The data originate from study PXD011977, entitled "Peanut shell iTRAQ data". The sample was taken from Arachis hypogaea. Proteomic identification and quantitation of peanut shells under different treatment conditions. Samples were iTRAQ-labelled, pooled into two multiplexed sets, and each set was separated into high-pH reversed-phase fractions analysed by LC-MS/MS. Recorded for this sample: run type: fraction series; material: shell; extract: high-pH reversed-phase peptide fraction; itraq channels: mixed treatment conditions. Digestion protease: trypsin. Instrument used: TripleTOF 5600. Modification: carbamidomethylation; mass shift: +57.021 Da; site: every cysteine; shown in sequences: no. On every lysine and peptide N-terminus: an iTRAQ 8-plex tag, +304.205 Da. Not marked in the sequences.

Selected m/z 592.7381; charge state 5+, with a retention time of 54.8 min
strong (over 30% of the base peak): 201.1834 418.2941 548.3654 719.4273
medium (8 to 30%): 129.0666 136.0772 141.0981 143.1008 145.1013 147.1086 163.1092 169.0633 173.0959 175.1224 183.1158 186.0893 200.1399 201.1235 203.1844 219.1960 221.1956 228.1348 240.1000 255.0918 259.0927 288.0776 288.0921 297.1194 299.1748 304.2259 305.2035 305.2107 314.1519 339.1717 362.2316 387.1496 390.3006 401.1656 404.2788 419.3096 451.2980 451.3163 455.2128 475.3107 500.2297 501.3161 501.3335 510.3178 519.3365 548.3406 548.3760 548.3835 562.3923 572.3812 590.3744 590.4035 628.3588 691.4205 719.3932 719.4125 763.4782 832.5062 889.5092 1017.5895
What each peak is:
- y1, 451.3163
- y2, 548.3760
- b1, 418.2941
- b2, 519.3365
- b3, 590.3744
- b4, 719.4273
- b5, 832.5062
- b7, 1017.5895
- b2-H2O, 501.3335
- b3-H2O, 572.3812
- a1, 390.3006
- a3, 562.3923
- internal VGDD, 387.1496
- internal GDDL, 401.1656
- intact tag, 305.2107
Candidate: LTAEIGQQVQIVGDDLLVTNPK [good]
Mods: only the fixed ones; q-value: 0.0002; Residues the ladder does not order: G6-Q7, Q8-N20